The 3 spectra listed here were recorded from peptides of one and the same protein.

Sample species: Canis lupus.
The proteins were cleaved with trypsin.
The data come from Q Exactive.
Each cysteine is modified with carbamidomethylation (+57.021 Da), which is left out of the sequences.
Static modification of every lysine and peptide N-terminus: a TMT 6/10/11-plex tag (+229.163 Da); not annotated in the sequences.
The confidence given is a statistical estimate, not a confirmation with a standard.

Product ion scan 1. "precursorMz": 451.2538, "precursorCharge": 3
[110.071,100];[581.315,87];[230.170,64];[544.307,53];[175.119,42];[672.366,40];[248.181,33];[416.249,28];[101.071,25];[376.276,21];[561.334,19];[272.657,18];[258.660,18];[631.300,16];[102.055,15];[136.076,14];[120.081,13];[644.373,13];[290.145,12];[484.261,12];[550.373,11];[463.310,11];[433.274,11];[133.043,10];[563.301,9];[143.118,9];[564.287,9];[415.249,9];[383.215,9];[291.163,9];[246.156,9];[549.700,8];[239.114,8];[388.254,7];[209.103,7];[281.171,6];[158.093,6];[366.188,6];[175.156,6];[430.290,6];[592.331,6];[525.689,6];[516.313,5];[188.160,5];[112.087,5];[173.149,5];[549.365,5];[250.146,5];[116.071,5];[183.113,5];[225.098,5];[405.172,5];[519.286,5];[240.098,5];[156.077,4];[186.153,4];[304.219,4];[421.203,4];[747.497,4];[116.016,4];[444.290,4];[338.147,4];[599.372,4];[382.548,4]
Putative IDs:
1. WQQVPTHAR, probability 0.99
Peak identities: {"immonium Q": 101.071, "immonium H": 110.071, "immonium R-NH3": 112.087, "y1-NH3": 158.093, "y1": 175.119, "int(HA)": 209.103, "intact tag": 230.170, "int(TH)": 239.114, "y2": 246.156, "y5++": 291.163, "y3-NH3": 366.188, "y3": 383.215, "a1": 388.254, "b1": 416.249, "y4": 484.261, "a2": 516.313, "b2": 544.307, "y5-H2O": 563.301, "y5-NH3": 564.287, "y5": 581.315, "a3": 644.373, "b3": 672.366}

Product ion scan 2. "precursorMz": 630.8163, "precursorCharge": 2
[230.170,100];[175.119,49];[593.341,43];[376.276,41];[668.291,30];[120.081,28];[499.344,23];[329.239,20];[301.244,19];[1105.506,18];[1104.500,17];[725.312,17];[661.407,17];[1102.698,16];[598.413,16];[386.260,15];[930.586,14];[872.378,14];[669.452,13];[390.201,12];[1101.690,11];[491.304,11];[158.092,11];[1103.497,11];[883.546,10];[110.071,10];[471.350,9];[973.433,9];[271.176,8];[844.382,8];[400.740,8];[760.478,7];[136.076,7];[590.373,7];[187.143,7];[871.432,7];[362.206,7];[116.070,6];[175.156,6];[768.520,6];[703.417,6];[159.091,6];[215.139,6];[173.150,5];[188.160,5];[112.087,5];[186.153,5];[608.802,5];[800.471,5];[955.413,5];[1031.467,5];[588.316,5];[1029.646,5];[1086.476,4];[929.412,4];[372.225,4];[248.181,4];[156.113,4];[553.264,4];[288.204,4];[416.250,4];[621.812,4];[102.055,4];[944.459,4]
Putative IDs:
1. CYDGFTLR, probability 0.99
Peak identities: {"immonium R-NH3": 112.087, "immonium F": 120.081, "immonium Y": 136.076, "y1-NH3": 158.092, "y1": 175.119, "intact tag": 230.170, "y2-NH3": 271.176, "y2": 288.204, "a1": 362.206, "y3-NH3": 372.225, "b1": 390.201, "b2": 553.264, "y5": 593.341, "precursor-H2O++": 621.812, "b3": 668.291, "b4": 725.312, "a5": 844.382, "y7": 871.432, "b5": 872.378, "b6-H2O": 955.413, "b6": 973.433}
Another precursor seems to contribute: VGLVAVDK (2+, m/z 629.91): y1 376.276, b2 386.260, y2 491.304, b3 499.344, y3 590.373, b4 598.413, y4 661.407, b5 669.452, y5 760.478, b6 768.520, b7 883.546, y7 930.586

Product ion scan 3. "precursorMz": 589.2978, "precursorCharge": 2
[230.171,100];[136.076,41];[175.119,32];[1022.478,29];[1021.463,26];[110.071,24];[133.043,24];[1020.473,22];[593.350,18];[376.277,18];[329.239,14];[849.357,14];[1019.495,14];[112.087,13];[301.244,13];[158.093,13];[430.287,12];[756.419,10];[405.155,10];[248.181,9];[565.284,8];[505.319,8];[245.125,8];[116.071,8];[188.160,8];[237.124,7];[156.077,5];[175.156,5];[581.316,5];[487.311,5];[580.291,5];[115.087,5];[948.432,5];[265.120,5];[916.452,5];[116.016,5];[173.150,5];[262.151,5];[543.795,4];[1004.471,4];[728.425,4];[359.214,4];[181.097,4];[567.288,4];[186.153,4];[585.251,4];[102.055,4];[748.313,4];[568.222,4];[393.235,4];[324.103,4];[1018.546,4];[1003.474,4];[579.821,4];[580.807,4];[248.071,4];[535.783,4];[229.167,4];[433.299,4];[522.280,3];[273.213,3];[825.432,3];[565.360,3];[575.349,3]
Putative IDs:
1. VTYYCSR, probability 0.99
Peak identities: {"immonium R-NH3": 112.087, "immonium C(cam)": 133.043, "immonium Y": 136.076, "y1-NH3": 158.093, "y1": 175.119, "intact tag": 230.171, "y2-NH3": 245.125, "y2": 262.151, "a1": 301.244, "b1": 329.239, "y3-NH3": 405.155, "b2": 430.287, "a3": 565.360, "y4-NH3": 568.222, "precursor-H2O++": 580.291, "y4": 585.251, "b3": 593.350, "y5": 748.313, "b4": 756.419, "y6": 849.357, "b5": 916.452, "b6": 1003.474, "b6 isotope": 1004.471}

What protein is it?
Complement factor B (CFB, A0A8C0RS56).

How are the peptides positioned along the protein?
CYDGFTLR (161-168), VTYYCSR (217-223), WQQVPTHAR (764-772).

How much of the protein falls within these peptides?
The sequence coverage is 24 of 797 residues, equal to 3%.